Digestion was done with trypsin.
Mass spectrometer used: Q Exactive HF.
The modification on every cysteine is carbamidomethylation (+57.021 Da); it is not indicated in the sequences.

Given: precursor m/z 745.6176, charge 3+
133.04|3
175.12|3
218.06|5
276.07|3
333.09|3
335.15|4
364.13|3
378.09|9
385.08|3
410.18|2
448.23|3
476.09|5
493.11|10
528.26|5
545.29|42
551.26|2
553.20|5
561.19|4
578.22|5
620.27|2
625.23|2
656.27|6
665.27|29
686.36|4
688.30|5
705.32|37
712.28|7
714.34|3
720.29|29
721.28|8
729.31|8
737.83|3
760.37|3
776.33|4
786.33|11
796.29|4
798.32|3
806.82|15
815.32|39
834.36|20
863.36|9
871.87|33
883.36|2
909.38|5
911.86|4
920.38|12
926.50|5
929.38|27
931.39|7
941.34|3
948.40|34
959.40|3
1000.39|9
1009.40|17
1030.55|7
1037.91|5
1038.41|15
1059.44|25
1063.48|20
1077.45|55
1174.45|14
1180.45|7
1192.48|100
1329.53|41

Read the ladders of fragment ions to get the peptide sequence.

The precursor's neutral mass is 2233.831 Da, given m/z 745.6176 and charge 3+.

y series from the C-terminal end, starting value H2O + H+ (19.018):
y1 175.12: +156.10 = R
y2 335.15: +160.03 = C(+57.02)
y3 448.23: +113.08 = L/I
y4 545.29: +97.06 = P
y5 705.32: +160.03 = C(+57.02)
y6 834.36: +129.04 = E
y7 948.40: +114.04 = N
y8 1077.45: +129.05 = E
y9 1192.48: +115.03 = D
y10 1329.53: +137.05 = H
Difference between MH+ and the last y ion: 905.31 = an open gap

b series, N-terminal end first, starting from the mass of a proton (1.007):
b2 218.06: +217.05 = a gap that fits C(+57.02) + G (order open)
b3 378.09: +160.03 = C(+57.02)
b4 493.11: +115.02 = D

b 493.11 plus y 1329.53 differs from the neutral mass plus two protons by 413.21 = an open gap

Result: <217.05>CD<413.21>HDENECPLCR, incomplete where a mass is shown. I and L are not distinguished.

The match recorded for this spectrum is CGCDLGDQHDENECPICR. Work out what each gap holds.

217.05 = C[+57.0215]G (calculated 217.052)
413.21 = LGDQ (calculated 413.191)
Peptide mass: 2233.825 Da (calculated).

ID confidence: 99%
Annotated peaks: 175.12 -> y1, 335.15 -> y2, 448.23 -> y3, 545.29 -> y4, 705.32 -> y5, 834.36 -> y6, 948.40 -> y7, 1077.45 -> y8, 1192.48 -> y9, 1329.53 -> y10, 665.27 -> y10 2+, 729.31 -> y11 2+, 815.32 -> y13 2+, 871.87 -> y14 2+, 929.38 -> y15 2+, 1009.40 -> y16 2+, 1037.91 -> y17 2+, 218.06 -> b2, 378.09 -> b3, 493.11 -> b4, 528.26 -> y4-NH3, 1059.44 -> y8-H2O, 1174.45 -> y9-H2O, 656.27 -> y10-H2O 2+, 720.29 -> y11-H2O 2+, 806.82 -> y13-NH3 2+, 863.36 -> y14-NH3 2+, 920.38 -> y15-H2O 2+, 1000.39 -> y16-H2O 2+, 133.04 -> a1, 276.07 -> internal CD, 333.09 -> internal GCD